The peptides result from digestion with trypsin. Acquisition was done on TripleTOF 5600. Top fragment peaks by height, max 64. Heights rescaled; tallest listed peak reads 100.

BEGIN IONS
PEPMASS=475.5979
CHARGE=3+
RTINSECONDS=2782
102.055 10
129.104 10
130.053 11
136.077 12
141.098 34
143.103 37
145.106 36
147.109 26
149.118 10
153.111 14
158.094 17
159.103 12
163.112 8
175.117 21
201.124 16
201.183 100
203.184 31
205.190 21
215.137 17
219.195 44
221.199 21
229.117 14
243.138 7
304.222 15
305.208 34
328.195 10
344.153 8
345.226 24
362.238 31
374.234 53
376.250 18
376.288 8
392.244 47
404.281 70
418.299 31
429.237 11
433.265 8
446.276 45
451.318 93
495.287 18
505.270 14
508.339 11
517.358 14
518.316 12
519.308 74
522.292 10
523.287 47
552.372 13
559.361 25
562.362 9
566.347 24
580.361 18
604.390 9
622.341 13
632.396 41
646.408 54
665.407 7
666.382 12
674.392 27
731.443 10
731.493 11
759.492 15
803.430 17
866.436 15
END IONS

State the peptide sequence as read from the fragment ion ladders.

Taking the precursor at m/z 475.5979 with its charge of 3+, we get a neutral mass of 1423.772 Da.

y series, C-terminal end first, starting from the mass of water plus a proton (19.018):
y1 175.117: +156.099 = R
y3 345.226: +170.109 = possibly A + V, or G + L/I (order not shown)
y4 446.276: +101.050 = T
y5 559.361: +113.085 = L/I
y6 674.392: +115.031 = D
y7 803.430: +129.038 = E
From: last y ion; to: whole peptide (MH+); difference: 621.35 = a gap that this step does not resolve

b ions: N-terminus first, starting mass one proton (1.007):
b1 392.244: +391.237 = S with the terminal +304.21
b2 523.287: +131.043 = M
b3 622.341: +99.054 = V

What the steps support is [iTRAQ8plex]-SMVEDLT<gap 170.109>R; they leave the rest open. L stands for leucine or isoleucine, which have the same mass.

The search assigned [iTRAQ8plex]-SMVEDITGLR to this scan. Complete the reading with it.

GL accounts for the 170.109 gap (calc. 170.106).
The peptide's calculated mass is 1423.765 Da.

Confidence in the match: confident
Fragment matches:
y1 +R: 175.117
y3 +GL: 345.226
y4 +T: 446.276
y5 +I: 559.361
y6 +D: 674.392
y7 +E: 803.430
b1 +[iTRAQ8plex]-S: 392.244
b2 +M: 523.287
b3 +V: 622.341
b5 +ED: 866.436
y1-NH3: 158.094
y3-NH3: 328.195
b2-H2O: 505.270
a2: 495.287
imm. E: 102.055